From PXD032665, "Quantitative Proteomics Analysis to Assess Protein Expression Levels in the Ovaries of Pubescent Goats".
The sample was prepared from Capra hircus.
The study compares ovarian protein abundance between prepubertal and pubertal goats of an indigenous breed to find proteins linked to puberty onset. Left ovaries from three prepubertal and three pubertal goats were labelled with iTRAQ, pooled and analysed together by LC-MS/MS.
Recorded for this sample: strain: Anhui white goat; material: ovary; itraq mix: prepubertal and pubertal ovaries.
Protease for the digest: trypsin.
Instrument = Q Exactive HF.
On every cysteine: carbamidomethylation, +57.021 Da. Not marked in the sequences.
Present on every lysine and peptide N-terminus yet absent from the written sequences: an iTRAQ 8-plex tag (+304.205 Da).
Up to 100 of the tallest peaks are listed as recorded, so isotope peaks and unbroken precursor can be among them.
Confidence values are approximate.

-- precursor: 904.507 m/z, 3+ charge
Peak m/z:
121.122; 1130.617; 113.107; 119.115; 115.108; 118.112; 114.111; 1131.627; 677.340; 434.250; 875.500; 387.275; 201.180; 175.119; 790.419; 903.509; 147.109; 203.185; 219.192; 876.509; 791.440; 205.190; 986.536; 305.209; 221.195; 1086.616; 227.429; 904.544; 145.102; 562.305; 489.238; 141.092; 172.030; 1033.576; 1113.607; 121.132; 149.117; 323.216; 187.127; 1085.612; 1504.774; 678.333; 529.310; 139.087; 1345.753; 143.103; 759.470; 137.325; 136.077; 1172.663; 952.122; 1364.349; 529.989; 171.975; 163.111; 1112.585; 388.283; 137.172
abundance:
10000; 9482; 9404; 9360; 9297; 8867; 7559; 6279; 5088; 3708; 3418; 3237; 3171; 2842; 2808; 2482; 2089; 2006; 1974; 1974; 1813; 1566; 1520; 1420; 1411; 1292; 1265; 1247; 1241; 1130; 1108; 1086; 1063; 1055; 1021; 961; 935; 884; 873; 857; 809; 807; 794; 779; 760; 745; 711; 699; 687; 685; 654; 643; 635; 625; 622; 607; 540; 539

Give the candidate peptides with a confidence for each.
EGADLLM(ox)VKPGTPYLDIVR
Conf.: 99%

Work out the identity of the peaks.
113.11 -> reporter, 114.11 -> reporter, 115.11 -> reporter, 118.11 -> reporter, 119.12 -> reporter, 121.12 -> reporter, 136.08 -> immonium Y, 175.12 -> y(1), 387.28 -> y(3), 434.25 -> b(1), 489.24 -> int(DLLM(ox)), 562.31 -> b(3), 677.34 -> b(4), 790.42 -> b(5), 875.50 -> y(7), 876.51 -> y(7) iso1, 1033.58 -> y(9), 1085.61 -> b(8)-CH4SO, 1113.61 -> y(10)-NH3, 1130.62 -> y(10), 1131.63 -> y(10) iso1